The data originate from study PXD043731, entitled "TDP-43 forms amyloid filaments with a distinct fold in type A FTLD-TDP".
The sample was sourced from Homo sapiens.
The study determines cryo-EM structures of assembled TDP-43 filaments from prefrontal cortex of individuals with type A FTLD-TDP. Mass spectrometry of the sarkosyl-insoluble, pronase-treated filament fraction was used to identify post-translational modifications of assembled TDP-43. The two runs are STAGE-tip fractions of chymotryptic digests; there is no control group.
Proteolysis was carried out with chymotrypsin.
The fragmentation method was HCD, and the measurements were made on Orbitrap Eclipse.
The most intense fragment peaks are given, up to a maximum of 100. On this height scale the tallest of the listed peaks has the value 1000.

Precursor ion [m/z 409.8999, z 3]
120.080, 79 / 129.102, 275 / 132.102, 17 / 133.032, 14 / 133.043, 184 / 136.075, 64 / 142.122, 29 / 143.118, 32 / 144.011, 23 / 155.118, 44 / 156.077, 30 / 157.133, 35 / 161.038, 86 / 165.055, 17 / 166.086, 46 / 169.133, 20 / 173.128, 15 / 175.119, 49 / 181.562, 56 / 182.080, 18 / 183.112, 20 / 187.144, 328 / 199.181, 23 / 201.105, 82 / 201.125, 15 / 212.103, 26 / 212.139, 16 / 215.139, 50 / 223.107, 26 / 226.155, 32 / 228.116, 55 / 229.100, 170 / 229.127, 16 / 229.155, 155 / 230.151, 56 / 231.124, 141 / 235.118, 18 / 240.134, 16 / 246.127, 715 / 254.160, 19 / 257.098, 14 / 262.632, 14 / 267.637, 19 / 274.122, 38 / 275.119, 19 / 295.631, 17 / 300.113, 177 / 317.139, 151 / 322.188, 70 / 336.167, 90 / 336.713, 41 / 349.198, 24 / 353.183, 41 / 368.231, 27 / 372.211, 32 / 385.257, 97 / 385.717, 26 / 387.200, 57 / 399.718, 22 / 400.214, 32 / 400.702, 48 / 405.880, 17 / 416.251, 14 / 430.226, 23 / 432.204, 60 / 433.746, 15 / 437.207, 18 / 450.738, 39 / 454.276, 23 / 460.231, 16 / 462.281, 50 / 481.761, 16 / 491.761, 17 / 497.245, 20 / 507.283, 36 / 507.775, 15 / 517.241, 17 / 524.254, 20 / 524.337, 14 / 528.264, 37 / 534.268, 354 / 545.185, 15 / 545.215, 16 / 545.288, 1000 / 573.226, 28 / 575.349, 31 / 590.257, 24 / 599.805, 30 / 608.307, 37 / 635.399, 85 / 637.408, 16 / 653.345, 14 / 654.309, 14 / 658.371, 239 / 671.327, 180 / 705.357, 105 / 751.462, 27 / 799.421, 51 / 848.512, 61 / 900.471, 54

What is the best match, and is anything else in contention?
1) TLITKHPDRF - 0.99

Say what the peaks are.
120.080	imm F
166.086	y1
187.144	a2
215.139	b2
267.637	y4^2
322.188	y2
336.167	y5^2
400.214	y6^2
450.738	y7^2
507.283	y8^2
517.241	y4-NH3
534.268	y4
671.327	y5
799.421	y6
900.471	y7

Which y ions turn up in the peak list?
y1, y2, y4, y5, y6, y7 and y8.

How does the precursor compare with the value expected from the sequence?
Calculated m/z 409.8997 implies an error of +0.6 ppm.